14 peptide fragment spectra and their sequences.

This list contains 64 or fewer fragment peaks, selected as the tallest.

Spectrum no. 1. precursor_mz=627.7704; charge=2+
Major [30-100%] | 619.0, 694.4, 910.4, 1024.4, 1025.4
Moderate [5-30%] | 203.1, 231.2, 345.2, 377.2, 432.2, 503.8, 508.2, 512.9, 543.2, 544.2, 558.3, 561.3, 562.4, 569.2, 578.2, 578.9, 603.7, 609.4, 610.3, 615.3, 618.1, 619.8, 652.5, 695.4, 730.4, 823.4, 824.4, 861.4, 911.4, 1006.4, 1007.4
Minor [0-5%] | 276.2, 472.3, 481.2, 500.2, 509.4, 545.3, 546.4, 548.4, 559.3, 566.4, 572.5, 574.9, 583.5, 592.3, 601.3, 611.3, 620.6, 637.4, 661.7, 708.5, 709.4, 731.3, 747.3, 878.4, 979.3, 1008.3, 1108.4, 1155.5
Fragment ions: {"y2 +EK": 276.2, "y3 +T": 377.2, "y4 +M": 508.2, "y5 +E": 637.4, "y6 +G": 694.4, "y7 +E": 823.4, "y8 +S": 910.4, "y9 +N": 1024.4, "y9^2+": 512.9, "y10 +M": 1155.5, "y10^2+": 578.2, "b2 +VM": 231.2, "b3 +N": 345.2, "b4 +S": 432.2, "b5 +E": 561.3, "b7 +GE": 747.3, "b8 +M": 878.4, "b9 +T": 979.3, "b10 +E": 1108.4, "y9-18": 1006.4, "y9-17": 1007.4, "y9-18^2+": 503.8, "b5-18": 543.2, "b6-17": 601.3, "b7-17": 730.4, "b8-17": 861.4, "a2": 203.1, "p-18^2+": 619.0, "y4 isotope": 509.4, "b5 isotope": 562.4, "y6 isotope": 695.4, "b7-17 isotope": 731.3, "y7 isotope": 824.4, "y8 isotope": 911.4, "y9-17 isotope": 1008.3, "y9 isotope": 1025.4}
Peptide call: VMNSEGEMTEK
Confidence: 0.99
PTMs: none

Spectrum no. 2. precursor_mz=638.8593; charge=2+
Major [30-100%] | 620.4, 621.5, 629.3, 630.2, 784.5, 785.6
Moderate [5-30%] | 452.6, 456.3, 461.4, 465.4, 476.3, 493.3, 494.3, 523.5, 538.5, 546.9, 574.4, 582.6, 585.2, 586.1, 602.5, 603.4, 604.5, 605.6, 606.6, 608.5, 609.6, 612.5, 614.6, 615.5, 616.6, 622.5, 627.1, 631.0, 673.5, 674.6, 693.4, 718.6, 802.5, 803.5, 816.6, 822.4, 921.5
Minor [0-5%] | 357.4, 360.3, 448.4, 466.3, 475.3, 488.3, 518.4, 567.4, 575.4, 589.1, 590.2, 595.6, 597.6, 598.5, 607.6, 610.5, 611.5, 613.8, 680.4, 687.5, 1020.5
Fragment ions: {"y3 +GQR": 360.3, "y5 +LT": 574.4, "y6 +L": 687.5, "y7 +P": 784.5, "y8 +H": 921.5, "y10^2+ +GN": 546.9, "y11^2+ +A": 582.6, "b5": 493.3, "b8 +PLL": 816.6, "b5-18": 475.3, "b5-17": 476.3, "a5": 465.4, "y4 or y8^2+": 461.4, "p-18^2+": 630.2, "b5 isotope": 494.3, "y5 isotope": 575.4, "y7 isotope": 785.6}
Peptide call: LAGNHPLLTGQR
Confidence: 0.99
PTMs: none

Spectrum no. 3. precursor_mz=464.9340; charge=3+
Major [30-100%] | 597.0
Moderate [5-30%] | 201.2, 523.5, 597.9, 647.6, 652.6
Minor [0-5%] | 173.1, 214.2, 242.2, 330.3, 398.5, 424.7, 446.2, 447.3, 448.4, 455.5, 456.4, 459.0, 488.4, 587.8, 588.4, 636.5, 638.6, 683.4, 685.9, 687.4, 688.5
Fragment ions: {"y9^2+": 523.5, "y10^2+ +F": 597.0, "y11^2+ +T": 647.6, "b2 +VT": 201.2, "y10-18^2+": 587.8, "b3-18": 330.3, "a2": 173.1, "a5": 488.4}
Peptide call: VTFPAQLDVFKK
Confidence: 0.90
PTMs: none

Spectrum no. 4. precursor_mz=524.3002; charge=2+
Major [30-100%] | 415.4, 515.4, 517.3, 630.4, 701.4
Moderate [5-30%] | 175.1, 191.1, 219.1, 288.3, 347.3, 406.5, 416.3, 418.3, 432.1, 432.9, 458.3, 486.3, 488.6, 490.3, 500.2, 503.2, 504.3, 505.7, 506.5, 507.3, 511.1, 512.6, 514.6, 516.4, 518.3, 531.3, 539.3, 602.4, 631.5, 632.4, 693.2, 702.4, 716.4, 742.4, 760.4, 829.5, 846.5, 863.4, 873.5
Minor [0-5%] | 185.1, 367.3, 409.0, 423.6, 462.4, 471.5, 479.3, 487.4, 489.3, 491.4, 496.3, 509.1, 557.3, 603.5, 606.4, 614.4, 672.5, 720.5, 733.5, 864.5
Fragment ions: {"y1 +R": 175.1, "y2 +L": 288.3, "y3 +Q": 416.3, "y4 +T": 517.3, "y5 +L": 630.4, "y6 +A": 701.4, "y7 +Q": 829.5, "y7^2+": 415.4, "b2 +AF": 219.1, "b3 +Q": 347.3, "b4 +A": 418.3, "b5 +L": 531.3, "b6 +T": 632.4, "b7 +Q": 760.4, "b8 +L": 873.5, "b6-18": 614.4, "b7-18": 742.4, "a2": 191.1, "p-18^2+": 515.4, "y4 isotope": 518.3, "y5 isotope": 631.5, "y6 isotope": 702.4}
Peptide call: AFQALTQLR
Confidence: 0.99
PTMs: none

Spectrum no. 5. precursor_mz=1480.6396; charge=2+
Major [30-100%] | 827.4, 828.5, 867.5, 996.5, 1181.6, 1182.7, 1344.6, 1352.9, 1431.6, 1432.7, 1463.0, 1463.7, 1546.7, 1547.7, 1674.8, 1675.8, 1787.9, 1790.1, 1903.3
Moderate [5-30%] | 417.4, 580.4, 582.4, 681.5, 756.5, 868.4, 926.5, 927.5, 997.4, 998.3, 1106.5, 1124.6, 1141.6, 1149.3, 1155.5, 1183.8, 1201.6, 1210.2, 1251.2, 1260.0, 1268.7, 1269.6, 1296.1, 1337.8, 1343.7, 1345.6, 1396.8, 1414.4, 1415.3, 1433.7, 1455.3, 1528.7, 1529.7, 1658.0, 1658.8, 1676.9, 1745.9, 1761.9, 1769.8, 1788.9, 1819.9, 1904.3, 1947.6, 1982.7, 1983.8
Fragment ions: {"y3 +NQR": 417.4, "y4 +Y": 580.4, "y5 +T": 681.5, "y6 +W": 867.5, "y7 +E": 996.5, "y8 +Q": 1124.6, "y9 +G": 1181.6, "y10 +Y": 1344.6, "y11 +S": 1431.6, "y12 +D": 1546.7, "y13 +Q": 1674.8, "y14 +L": 1787.9, "y20^2+": 1201.6, "b13": 1529.7, "y8-18": 1106.5, "y12-18": 1528.7, "y14-18": 1769.8, "y19-18^2+": 1149.3, "b7-18": 827.4, "b8-18": 926.5, "b10-18": 1155.5, "b11-18": 1268.7, "b11-17": 1269.6, "b7-18 isotope": 828.5, "y6 isotope": 868.4, "y7 isotope": 997.4, "y9 isotope": 1182.7, "y10 isotope": 1345.6, "y11 isotope": 1432.7, "y13 isotope": 1675.8, "y14 isotope": 1788.9}
Peptide call: EQWDSQAVNDLQDSYGQEWTYNQR
Confidence: 0.99
PTMs: none

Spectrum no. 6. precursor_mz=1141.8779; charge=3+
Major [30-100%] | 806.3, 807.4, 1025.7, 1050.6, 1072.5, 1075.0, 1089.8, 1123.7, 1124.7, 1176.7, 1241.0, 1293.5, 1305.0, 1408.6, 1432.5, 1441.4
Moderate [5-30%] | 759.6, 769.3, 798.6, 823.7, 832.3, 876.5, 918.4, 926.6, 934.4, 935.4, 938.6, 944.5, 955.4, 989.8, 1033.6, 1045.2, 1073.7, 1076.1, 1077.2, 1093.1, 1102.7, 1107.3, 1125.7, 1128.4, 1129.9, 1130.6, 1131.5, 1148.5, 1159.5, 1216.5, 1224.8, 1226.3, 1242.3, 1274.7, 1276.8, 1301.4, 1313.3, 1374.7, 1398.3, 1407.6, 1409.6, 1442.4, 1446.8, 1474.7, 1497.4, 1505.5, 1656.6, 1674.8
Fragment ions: {"y7": 806.3, "y8 +Q": 934.4, "y9 +V": 1033.6, "y10 +D": 1148.5, "y12 +MQ": 1407.6, "y17^2+": 989.8, "y18^2+ +A": 1025.7, "y21^2+ +SNT": 1176.7, "y22^2+ +Q": 1241.0, "y23^2+ +Q": 1305.0, "y26^2+ +SSV": 1441.4, "y27^2+ +Q": 1505.5, "b9": 944.5, "b10 +Q": 1072.5, "b11 +S": 1159.5, "b13 +NT": 1374.7, "b20^2+": 1075.0, "y10-17 or a11": 1131.5, "y7 isotope": 807.4, "b10 isotope": 1073.7}
Peptide call: ISTLQSSVQQSNTADLSQQMQDVQSQLDSEK
Confidence: 0.99
PTMs: none
Species: Magallana gigas

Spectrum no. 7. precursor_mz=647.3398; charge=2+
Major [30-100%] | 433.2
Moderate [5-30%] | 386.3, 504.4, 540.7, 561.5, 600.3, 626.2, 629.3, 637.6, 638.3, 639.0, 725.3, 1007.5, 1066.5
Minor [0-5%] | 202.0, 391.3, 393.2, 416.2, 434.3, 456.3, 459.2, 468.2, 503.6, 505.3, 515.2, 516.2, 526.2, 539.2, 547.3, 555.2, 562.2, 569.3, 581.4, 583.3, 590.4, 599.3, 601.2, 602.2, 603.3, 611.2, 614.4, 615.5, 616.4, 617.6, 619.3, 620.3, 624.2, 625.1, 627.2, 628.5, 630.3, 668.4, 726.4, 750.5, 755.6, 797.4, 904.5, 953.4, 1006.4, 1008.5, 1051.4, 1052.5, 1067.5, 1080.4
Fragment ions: {"y4": 539.2, "y5 +S": 626.2, "y6 +V": 725.3, "y8 +DI": 953.4, "y9 +L": 1066.5, "y10^2+ +I": 590.4, "b4": 456.3, "b5 +I": 569.3, "b6 +V": 668.4, "p-18^2+": 638.3, "y5 isotope": 627.2, "y6 isotope": 726.4, "y9 isotope": 1067.5}
Peptide call: NILDIVSDNYK
Confidence: 0.90
PTMs: none

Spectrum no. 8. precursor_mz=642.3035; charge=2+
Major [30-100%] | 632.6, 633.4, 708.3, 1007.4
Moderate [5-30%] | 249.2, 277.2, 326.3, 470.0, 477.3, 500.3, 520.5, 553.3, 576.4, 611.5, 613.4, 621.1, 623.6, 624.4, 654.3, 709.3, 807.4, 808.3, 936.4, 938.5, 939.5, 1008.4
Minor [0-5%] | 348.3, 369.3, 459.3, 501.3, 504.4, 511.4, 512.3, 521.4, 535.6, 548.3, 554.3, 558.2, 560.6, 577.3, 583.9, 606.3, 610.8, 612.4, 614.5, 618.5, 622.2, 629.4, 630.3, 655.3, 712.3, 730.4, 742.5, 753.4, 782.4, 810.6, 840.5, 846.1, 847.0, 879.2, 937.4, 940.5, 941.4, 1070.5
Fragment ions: {"y6": 708.3, "y7 +V": 807.4, "y8 +E": 936.4, "y9 +A": 1007.4, "b2 +YL": 277.2, "b3 +A": 348.3, "b4 +E": 477.3, "b5 +V": 576.4, "b4-18": 459.3, "a2": 249.2, "a5": 548.3, "b5 isotope": 577.3, "y6 isotope": 709.3, "y7 isotope": 808.3, "y8 isotope": 937.4}
Peptide call: YLAEVSTDEEK
Confidence: 0.99
PTMs: none
Species: Magallana gigas

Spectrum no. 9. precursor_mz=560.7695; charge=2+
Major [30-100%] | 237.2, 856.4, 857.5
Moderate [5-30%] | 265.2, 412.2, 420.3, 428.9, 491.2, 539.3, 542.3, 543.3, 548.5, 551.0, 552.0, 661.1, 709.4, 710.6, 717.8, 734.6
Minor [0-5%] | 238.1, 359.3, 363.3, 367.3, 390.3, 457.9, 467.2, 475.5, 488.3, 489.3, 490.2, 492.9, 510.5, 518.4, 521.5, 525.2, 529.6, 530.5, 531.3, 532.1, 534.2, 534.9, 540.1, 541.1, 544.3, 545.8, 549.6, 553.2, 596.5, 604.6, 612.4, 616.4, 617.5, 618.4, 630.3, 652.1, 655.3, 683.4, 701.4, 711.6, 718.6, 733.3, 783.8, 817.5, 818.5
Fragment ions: {"y3 +SEK": 363.3, "y4 +G": 420.3, "y5 +A": 491.2, "y7 +FA": 709.4, "y8 +F": 856.4, "y8^2+": 428.9, "b2 +TY": 265.2, "b3 +F": 412.2, "b5 +FA": 630.3, "b6 +A": 701.4, "b5-18": 612.4, "b6-18": 683.4, "a2": 237.2, "a4": 531.3, "p-18^2+": 552.0, "y8 isotope": 857.5}
Peptide call: TYFFAAGSEK
Confidence: 0.99
PTMs: none

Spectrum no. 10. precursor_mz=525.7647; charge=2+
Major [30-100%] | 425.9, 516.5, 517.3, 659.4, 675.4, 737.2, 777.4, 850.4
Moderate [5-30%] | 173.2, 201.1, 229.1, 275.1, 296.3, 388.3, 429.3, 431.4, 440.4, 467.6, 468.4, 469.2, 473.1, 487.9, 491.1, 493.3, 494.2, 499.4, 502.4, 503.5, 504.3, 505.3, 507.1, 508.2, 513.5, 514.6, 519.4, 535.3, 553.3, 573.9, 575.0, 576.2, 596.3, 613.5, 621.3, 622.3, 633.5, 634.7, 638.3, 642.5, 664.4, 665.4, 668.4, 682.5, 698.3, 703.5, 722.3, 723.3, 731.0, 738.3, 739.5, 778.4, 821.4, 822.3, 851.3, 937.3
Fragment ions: {"y4": 493.3, "y5 +E": 622.3, "y6 +D": 737.2, "y7 +I": 850.4, "y7^2+": 425.9, "y8 +S": 937.3, "b2 +IS": 201.1, "b4 +ID": 429.3, "b3-18": 296.3, "a2": 173.2, "p-18^2+": 516.5, "y4 isotope": 494.2, "y6 isotope": 738.3, "y7 isotope": 851.3}
Peptide call: ISIDEFNGR
Confidence: 0.90
Not ruled out: LSLDNFADR, probability 0.10
More than one peptide fits the precursor and some of the fragments.
PTMs: none

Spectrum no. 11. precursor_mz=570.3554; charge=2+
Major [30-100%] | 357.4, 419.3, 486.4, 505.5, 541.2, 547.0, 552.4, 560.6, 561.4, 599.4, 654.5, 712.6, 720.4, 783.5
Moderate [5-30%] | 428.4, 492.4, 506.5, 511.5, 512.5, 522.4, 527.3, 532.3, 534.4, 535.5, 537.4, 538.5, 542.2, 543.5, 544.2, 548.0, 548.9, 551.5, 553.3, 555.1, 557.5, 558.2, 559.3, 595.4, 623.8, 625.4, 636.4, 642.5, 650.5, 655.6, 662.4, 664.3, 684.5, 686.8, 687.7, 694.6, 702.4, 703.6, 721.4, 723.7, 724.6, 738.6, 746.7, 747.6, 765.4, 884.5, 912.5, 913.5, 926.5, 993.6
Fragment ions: {"y4": 486.4, "y5 +L": 599.4, "y6 +L": 712.6, "y7 +A": 783.5, "y8 +T": 884.5, "y9^2+ +V": 492.4, "b7": 654.5, "b10 +EPL": 993.6, "b7-18": 636.4, "y3 or b4": 357.4, "p-18^2+": 561.4, "b7 isotope": 655.6}
Peptide call: GVVTALLEPLK
Confidence: 0.99
PTMs: none

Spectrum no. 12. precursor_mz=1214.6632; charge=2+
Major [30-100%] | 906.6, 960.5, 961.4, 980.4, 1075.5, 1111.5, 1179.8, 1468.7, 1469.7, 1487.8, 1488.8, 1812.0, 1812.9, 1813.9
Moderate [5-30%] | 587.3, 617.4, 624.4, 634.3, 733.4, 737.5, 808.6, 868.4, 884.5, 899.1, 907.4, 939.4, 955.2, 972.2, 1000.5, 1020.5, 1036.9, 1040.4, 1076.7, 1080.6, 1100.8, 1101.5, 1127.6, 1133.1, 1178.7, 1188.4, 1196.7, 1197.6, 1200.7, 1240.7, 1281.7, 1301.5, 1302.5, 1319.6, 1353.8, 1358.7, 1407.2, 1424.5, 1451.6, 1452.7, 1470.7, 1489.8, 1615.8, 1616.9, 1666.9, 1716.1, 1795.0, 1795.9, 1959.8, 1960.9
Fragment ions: {"y5": 634.3, "y6 +V": 733.4, "y8 +NL": 960.5, "y9 +D": 1075.5, "y13": 1487.8, "y14 +K": 1615.8, "y14^2+": 808.6, "y16 +PV": 1812.0, "y16^2+": 906.6, "b5": 617.4, "b10": 1127.6, "b11 +L": 1240.7, "b12 +I": 1353.8, "b13 +D": 1468.7, "b16 +NLV": 1795.0, "b17^2+ +N": 955.2, "b18^2+ +M": 1020.5, "y17^2+ or b9-18": 980.4, "y8 isotope": 961.4, "y9 isotope": 1076.7, "b13 isotope": 1469.7, "y13 isotope": 1488.8, "y14 isotope": 1616.9, "b16 isotope": 1795.9, "y16 isotope": 1812.9}
Peptide call: LNEIFPVKGELIDNLVNMLEK
Confidence: 0.99
PTMs: none

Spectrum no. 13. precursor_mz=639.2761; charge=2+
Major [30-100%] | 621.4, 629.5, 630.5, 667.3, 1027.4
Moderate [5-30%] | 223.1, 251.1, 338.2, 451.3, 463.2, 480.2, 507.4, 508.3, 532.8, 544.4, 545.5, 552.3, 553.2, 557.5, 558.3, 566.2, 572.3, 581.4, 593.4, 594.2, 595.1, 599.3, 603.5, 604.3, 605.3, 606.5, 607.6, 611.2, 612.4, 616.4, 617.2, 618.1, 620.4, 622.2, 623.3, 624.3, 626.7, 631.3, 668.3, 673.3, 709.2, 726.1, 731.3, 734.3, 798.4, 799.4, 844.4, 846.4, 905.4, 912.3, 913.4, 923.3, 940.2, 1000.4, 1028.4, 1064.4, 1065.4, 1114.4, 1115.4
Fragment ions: {"y2 +YR": 338.2, "y3 +I": 451.3, "y4 +T": 552.3, "y5 +D": 667.3, "y6 +M": 798.4, "y7 +N": 912.3, "y8 +D": 1027.4, "y9 +S": 1114.4, "b2 +YS": 251.1, "b4 +DN": 480.2, "b5 +M": 611.2, "b6 +D": 726.1, "b8 +TI": 940.2, "b4-17": 463.2, "b5-17": 594.2, "b6-17": 709.2, "b8-17": 923.3, "a2": 223.1, "p-18^2+": 630.5, "y4 isotope": 553.2, "b5-17 isotope": 595.1, "b5 isotope": 612.4, "y5 isotope": 668.3, "y6 isotope": 799.4, "y7 isotope": 913.4, "y8 isotope": 1028.4, "y9 isotope": 1115.4}
Peptide call: YSDNMDTIYR
Confidence: 0.99
PTMs: none

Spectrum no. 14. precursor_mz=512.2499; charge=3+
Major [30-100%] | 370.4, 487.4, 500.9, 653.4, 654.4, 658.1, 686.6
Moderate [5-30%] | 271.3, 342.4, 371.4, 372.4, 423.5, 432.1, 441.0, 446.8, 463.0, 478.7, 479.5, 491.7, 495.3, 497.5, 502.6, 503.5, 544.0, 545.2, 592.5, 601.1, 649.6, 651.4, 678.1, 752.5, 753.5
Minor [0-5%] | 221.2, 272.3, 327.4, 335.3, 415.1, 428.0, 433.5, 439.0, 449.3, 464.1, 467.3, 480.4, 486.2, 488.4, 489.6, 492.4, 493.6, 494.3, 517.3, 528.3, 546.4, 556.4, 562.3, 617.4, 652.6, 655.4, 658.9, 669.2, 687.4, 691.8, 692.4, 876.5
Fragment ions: {"y5": 617.4, "y7^2+ +NN": 423.5, "y8^2+ +Q": 487.4, "y9^2+ +I": 544.0, "y10^2+ +N": 601.1, "y11^2+ +N": 658.1, "y12^2+ +G": 686.6, "b2 +YG": 221.2, "b4 +NN": 449.3, "b5 +I": 562.3, "b9^2+": 495.3, "y4-18": 528.3, "b4-17": 432.1}
Peptide call: YGNNIQNNAENKR
Confidence: 0.99
PTMs: none

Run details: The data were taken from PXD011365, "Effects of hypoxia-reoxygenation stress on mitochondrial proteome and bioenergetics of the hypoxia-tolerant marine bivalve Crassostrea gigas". Organism: Magallana gigas. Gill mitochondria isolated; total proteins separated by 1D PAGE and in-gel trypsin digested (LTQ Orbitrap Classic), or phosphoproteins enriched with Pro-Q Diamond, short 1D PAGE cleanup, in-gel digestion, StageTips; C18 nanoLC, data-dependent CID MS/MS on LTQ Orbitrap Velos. Digest: trypsin. MS2 resolution: low (0.5 m/z tolerance).